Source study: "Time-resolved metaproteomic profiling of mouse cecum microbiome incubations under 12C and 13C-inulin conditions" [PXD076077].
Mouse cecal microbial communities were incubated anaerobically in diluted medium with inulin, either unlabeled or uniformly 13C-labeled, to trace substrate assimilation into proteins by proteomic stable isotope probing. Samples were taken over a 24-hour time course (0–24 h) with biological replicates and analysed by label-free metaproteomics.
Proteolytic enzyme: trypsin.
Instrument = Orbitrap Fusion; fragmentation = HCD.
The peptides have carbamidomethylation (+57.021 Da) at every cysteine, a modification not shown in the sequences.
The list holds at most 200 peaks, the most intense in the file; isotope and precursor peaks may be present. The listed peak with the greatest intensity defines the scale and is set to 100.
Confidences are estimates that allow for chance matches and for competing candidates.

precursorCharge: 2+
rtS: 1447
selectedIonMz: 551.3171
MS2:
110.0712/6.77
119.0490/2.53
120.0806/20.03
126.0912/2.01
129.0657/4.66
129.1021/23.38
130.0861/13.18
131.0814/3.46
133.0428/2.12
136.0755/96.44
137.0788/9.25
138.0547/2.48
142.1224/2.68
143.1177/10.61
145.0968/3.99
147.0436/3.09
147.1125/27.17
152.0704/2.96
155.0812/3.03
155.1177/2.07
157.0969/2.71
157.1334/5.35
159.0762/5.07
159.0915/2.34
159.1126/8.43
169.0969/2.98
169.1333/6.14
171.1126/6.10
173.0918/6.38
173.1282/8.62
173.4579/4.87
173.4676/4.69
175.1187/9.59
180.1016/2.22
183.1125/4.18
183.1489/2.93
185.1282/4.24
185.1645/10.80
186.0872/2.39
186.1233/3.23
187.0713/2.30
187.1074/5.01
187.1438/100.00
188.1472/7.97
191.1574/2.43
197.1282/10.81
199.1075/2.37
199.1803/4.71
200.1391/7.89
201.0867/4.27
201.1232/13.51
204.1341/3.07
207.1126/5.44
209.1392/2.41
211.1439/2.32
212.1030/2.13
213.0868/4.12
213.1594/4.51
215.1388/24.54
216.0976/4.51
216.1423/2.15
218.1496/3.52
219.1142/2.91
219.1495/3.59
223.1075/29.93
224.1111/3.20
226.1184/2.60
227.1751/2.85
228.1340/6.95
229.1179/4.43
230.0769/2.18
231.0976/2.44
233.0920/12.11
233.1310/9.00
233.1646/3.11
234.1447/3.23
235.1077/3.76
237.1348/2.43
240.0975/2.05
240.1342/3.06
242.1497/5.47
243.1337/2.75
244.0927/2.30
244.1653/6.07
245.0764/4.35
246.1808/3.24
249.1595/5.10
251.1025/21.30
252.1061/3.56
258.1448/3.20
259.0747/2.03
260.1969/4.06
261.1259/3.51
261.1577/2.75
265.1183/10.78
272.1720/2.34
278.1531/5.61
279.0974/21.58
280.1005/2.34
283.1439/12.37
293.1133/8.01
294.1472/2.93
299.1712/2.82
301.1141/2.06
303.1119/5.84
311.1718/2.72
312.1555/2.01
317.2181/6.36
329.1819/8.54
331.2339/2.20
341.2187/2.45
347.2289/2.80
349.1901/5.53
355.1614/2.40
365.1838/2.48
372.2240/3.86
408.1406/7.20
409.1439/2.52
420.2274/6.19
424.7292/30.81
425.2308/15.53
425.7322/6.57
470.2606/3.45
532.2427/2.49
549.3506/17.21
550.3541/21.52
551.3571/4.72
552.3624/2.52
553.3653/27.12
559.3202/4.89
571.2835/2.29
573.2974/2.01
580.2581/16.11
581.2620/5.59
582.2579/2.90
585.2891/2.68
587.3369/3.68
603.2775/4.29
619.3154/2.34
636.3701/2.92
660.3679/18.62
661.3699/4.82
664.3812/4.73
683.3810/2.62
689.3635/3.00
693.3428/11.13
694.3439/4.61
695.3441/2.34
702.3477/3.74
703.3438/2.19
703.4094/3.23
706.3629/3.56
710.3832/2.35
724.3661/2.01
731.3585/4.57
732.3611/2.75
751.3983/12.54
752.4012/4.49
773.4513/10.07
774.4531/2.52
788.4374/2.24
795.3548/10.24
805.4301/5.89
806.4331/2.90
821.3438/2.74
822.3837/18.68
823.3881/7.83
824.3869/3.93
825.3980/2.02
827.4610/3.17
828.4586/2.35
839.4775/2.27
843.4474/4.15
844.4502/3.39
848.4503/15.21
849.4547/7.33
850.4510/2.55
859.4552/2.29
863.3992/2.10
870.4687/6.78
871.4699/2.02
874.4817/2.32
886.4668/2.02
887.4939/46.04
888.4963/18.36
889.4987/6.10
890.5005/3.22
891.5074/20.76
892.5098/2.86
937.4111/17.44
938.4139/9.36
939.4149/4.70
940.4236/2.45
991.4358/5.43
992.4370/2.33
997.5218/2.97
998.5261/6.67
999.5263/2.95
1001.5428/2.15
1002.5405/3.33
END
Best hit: TINLTNQGIK [almost certain, 99%]
Formula: C47H84N14O16
Calculated monoisotopic mass: 1100.6190 Da
Precursor mass error: +0.6 ppm
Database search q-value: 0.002
Measured neutral mass: 1100.620 Da
Peak labels: 129.1021 is y1-H2O; 130.0861 is y1-NH3; 147.1125 is y1; 187.1438 is a2; 188.1472 is a2 iso1; 197.1282 is b2-H2O; 215.1388 is b2; 216.1423 is b2 iso1; 260.1969 is y2; 299.1712 is internal QGI; 311.1718 is b3-H2O; 312.1555 is b3-NH3; 317.2181 is y3; 329.1819 is b3; 341.2187 is internal INL; 559.3202 is y5; 660.3679 is y6; 661.3699 is y6 iso1; 773.4513 is y7; 774.4531 is y7 iso1; 870.4687 is y8-NH3; 871.4699 is y8-NH3 iso1; 887.4939 is y8; 888.4963 is y8 iso1; 889.4987 is y8 iso2; 890.5005 is y8 iso3